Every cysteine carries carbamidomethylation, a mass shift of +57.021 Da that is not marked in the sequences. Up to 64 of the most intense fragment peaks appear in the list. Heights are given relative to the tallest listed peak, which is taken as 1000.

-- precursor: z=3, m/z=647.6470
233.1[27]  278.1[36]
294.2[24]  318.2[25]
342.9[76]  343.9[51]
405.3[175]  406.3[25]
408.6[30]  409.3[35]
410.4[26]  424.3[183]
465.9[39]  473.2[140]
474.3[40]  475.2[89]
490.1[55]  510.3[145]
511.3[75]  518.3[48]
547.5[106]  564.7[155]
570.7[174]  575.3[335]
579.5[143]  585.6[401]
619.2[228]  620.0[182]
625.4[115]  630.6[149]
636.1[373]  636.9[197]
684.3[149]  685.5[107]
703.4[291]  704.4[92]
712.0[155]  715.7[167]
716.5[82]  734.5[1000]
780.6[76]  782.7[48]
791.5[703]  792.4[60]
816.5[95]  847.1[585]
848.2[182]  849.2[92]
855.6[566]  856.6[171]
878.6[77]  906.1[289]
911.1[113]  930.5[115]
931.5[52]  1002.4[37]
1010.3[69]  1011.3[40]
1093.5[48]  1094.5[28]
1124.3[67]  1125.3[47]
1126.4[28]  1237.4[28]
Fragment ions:
294.2 y2
424.3 y3-17
465.9 y7-18(2+)
475.2 y7(2+)
490.1 y11(3+)
570.7 b9(2+)
575.3 y9(2+)
734.5 y11(2+)
791.5 b6
792.4 b6 13C
Interpretation: ECSPWMSDFK[Label:2H(4)]VEFLR[Label:13C(6)]
ID confidence: highly likely, 95%
Chemical formula: C81[13C]6H123[2H]4N21O25S2 | Theoretical neutral mass: 1939.9206 Da | Mass error: -0.7 ppm | Taxon: Homo sapiens | Measured neutral mass: 1939.919 Da | Residues the ladder does not order: E1-P4, W5-M6, S7-D8, K10-F13, L14-R15

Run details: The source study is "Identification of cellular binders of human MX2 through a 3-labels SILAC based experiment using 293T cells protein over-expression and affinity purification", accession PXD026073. Species: Homo sapiens. Experimental condition: strain: 293T; material: cell lysate; extract: streptavidin affinity purification. Proteins were proteolysed with trypsin. Mass spectrometer: LTQ Orbitrap Velos. Low-resolution MS/MS; allow 0.5 m/z on fragment masses.